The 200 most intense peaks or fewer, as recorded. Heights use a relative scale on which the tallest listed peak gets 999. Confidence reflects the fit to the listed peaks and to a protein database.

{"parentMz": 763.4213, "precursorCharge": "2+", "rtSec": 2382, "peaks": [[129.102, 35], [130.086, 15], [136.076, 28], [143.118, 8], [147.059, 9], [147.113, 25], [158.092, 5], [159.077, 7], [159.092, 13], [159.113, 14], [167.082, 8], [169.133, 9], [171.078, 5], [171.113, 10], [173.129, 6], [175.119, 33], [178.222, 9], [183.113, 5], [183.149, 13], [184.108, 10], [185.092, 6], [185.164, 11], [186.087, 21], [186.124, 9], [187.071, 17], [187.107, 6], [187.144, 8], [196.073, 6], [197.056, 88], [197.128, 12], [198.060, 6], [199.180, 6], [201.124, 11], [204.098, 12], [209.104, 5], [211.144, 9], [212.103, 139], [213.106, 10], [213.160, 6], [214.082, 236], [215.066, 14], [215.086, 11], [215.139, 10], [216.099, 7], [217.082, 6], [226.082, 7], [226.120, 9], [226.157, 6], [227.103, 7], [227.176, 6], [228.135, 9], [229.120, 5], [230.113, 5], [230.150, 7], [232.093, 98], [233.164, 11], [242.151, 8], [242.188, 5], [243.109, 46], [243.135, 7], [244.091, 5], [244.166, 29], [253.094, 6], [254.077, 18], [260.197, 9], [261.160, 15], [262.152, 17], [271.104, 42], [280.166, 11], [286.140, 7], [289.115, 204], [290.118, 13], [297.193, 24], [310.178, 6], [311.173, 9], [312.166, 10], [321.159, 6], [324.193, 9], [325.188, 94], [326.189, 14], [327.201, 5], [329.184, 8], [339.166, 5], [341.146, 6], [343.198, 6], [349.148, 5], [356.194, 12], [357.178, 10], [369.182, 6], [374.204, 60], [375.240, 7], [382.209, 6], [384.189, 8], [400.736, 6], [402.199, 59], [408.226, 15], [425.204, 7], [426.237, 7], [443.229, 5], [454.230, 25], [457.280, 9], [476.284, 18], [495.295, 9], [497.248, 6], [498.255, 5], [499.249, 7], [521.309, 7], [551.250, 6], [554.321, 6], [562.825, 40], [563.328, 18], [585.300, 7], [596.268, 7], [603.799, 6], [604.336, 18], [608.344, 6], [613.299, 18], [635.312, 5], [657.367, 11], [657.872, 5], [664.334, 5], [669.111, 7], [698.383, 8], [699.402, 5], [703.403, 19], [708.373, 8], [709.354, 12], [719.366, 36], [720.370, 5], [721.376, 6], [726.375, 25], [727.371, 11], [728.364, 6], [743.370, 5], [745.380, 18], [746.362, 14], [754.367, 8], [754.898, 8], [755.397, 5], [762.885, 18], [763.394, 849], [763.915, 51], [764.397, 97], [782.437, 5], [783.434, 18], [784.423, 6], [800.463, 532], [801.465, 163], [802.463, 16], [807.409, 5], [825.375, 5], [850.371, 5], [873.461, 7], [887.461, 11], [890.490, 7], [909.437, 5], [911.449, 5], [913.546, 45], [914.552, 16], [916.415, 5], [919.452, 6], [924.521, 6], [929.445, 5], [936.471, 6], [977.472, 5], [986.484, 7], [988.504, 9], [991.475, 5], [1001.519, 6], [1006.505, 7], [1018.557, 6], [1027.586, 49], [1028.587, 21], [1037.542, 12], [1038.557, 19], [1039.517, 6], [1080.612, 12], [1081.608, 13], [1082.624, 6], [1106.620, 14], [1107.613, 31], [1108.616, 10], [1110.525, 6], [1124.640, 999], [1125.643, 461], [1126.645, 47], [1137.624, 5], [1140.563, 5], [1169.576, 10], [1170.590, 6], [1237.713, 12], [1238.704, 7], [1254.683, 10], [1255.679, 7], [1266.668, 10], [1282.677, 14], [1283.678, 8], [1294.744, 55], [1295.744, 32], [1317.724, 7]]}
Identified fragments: 175.12 is y1 +R, 262.15 is y2 +S, 375.24 is y3 +I, 476.28 is y4 +T, 604.34 is y5 +Q, 703.40 is y6 +V, 800.46 is y7 +P, 400.74 is y7++, 913.55 is y8 +I, 457.28 is y8++, 1027.59 is y9 +N, 1124.64 is y10 +P, 562.83 is y10++, 1237.71 is y11 +L, 1294.74 is y12 +G, 232.09 is b2 +[+57.0215]-SS, 289.12 is b3 +G, 402.20 is b4 +L, 499.25 is b5 +P, 613.30 is b6 +N, 726.38 is b7 +I, 158.09 is y1-NH3, 783.43 is y7-NH3, 1106.62 is y10-H2O, 1107.61 is y10-NH3, 214.08 is b2-H2O, 271.10 is b3-H2O, 384.19 is b4-H2O, 596.27 is b6-NH3, 708.37 is b7-H2O, 709.35 is b7-NH3, 204.10 is a2, 374.20 is a4, 585.30 is a6, 698.38 is a7, 754.90 is precursor-NH3++, 143.12 is GL-CO internal, 169.13 is PV-CO internal, 171.11 is GL internal, 173.13 is IS-CO internal, 183.11 is IS-H2O internal, 183.15 is LP-CO internal, 184.11 is PN-CO internal, 187.14 is TI-CO internal, 197.13 is PV internal, 201.12 is IS internal, 211.14 is LP internal, 212.10 is PN internal, 215.14 is TI internal, 228.14 is NI internal, 230.11 is QT internal, 311.17 is VQT-H2O internal, 325.19 is LPN internal, 329.18 is VQT internal, 343.20 is QTI internal, 382.21 is GLPN internal, 426.24 is PVQT internal, 521.31 is PNIPV internal, 213.11 is PN internal iso1, 215.09 is b2-H2O iso1, 290.12 is b3 iso1, 326.19 is LPN internal iso1, 563.33 is y10++ iso1, 755.40 is precursor-NH3++ iso1, 801.47 is y7 iso1, 802.46 is y7 iso2, 914.55 is y8 iso1, 1028.59 is y9 iso1, 1108.62 is y10-NH3 iso1, 1125.64 is y10 iso1, 1126.65 is y10 iso2, 1295.74 is y12 iso1
Suggested sequence: [+57.0215]-SSGLPNIPVQTISR
Match confidence: fair
Close rivals: none close
Neutral mass: 1524.828 Da

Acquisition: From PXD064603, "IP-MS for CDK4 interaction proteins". Source species: Homo sapiens. Sample conditions: strain: HEK-293T; material: cells; genotype: Flag empty vector; treatment: anti-Flag immunoprecipitation; time: 48 h after transfection; extract: Flag M2-agarose pull-down, SDS-PAGE. Peptides were generated by digestion with trypsin. Fragmentation was carried out by HCD, with Orbitrap Fusion Lumos as the instrument.